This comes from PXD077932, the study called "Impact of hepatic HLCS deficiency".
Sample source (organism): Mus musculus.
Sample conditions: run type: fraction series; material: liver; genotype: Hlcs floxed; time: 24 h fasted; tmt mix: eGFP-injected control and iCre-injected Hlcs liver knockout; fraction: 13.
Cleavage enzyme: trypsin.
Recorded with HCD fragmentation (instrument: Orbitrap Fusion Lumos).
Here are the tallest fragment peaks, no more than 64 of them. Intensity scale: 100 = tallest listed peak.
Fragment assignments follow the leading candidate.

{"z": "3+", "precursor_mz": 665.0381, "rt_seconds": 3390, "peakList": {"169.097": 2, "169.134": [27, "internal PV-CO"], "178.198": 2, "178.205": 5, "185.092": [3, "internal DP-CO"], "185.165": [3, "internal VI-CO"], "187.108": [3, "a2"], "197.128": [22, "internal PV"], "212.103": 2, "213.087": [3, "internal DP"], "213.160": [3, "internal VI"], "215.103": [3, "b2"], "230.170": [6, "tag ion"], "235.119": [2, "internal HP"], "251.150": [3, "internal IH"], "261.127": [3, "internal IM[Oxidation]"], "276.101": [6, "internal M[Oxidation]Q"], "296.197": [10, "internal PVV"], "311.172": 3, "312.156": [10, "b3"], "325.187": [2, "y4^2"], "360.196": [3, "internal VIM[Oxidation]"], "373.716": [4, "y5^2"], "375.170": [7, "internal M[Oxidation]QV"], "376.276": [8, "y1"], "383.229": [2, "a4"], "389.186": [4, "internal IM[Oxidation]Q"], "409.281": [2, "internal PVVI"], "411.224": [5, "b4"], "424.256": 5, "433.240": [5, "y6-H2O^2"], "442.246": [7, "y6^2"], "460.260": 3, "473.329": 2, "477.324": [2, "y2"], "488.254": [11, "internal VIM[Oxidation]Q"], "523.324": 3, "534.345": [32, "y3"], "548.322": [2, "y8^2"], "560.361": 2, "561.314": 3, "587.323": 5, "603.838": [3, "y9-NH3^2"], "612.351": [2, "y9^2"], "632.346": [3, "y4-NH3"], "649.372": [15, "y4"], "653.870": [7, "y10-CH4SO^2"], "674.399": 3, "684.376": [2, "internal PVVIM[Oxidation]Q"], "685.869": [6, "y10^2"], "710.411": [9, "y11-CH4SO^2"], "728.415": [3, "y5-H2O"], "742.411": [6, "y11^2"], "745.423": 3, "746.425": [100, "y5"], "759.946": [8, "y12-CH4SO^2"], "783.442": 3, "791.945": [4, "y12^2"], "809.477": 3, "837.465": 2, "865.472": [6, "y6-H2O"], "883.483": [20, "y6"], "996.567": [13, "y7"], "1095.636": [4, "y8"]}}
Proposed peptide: VDPVVIM[Oxidation]QVIHPDGTK[TMT6plex]
Confidence: 0.99
Chemical formula: C86[13C]4H150N21[15N]O26S
Matched intensity: 89%
Bonds covered: 14 of 15
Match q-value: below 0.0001
Source protein: NAD-capped RNA hydrolase NUDT12 (Nudt12, Q9DCN1)
Residues: 321-336
Species: Mus musculus
Precursor neutral mass: 1992.092 Da
Order not shown by the fragments: V1-D2